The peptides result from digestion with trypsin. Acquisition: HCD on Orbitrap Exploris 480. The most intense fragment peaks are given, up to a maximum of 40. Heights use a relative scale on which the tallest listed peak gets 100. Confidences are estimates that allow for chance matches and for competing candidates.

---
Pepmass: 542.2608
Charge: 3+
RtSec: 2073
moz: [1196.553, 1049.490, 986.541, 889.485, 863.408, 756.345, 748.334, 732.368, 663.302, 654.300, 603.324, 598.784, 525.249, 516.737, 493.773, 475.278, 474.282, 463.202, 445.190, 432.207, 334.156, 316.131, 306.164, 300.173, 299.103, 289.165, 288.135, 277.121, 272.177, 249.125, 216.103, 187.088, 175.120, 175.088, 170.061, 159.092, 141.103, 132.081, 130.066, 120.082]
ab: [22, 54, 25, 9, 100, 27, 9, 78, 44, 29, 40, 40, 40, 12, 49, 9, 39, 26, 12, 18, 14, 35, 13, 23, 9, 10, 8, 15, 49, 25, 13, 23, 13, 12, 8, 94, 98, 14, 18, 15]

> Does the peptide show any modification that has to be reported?
None.

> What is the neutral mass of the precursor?
In daltons, 1623.761, from (m/z − 1.00728) × 3.

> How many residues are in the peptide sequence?
The peptide has 12 residues.

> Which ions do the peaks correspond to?
863.408: y7
159.092: immonium W
732.368: y6
1049.490: y8
272.177: a2
663.302: y10^2
603.324: y5
598.784: y9^2
525.249: y8^2
474.282: y4
316.131: int(WE)
654.300: y10-18^2
756.345: y11^2
463.202: int(WEF)
249.125: int(EF-28)
300.173: b2
1196.553: y9
432.207: y7^2
277.121: int(EF)
120.082: immonium F
334.156: int(FW)
306.164: int(FW-28)
175.120: y1
445.190: int(WEF-18)
516.737: y8-17^2
289.165: y2
288.135: int(WE-28)

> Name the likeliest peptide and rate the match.
IWEFWMEEGKNR
ID confidence: very strong

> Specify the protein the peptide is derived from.
Dissimilatory sulfite reductase alpha subunit (SAMN02745218_01408, A0A1M4YPN8, Desulfofundulus australicus), residues 399 to 410 (shared; other genes: 2).

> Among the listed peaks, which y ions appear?
y1, y2, y4, y5, y6, y7, y8, y9, y10 and y11.

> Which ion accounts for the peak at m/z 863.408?
m/z 863.408, ion y7, the last 7 residues (MEEGKNR), charge 1+.